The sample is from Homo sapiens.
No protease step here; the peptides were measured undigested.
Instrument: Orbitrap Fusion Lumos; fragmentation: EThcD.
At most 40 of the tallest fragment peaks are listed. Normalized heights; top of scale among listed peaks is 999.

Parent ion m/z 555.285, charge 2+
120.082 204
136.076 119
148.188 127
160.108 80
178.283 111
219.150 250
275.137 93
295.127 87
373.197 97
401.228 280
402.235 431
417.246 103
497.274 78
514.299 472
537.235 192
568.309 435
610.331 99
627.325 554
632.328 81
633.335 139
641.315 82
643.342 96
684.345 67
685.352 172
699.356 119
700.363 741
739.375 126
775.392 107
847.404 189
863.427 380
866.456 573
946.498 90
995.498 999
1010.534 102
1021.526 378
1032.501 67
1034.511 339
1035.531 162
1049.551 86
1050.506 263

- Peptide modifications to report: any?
  No reportable modification.

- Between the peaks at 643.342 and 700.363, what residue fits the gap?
  Here the gap is 57.021, a match for glycine (G) with its residue mass of 57.021.

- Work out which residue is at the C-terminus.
  L/I, that is, leucine or isoleucine.

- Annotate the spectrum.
  417.246 [y3], 514.299 [y4], 643.342 [y5], 700.363 [y6], 863.427 [y7], 401.228 [z3], 627.325 [z5], 684.345 [z6], 847.404 [z7], 866.456 [c7], 995.498 [c8], 497.274 [y4-NH3], 402.235 [z3+H], 685.352 [z6+H], 219.150 [a2], 120.082 [immonium F], 136.076 [immonium Y]

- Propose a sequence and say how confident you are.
  FVYGEPREL, very high, 99%

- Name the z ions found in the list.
  z3, z5, z6 and z7.

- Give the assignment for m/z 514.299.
  Assignment for m/z 514.299: y4, i.e. the last 4 residues (PREL), charge 1+.

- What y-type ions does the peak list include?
  y3, y4, y5, y6 and y7.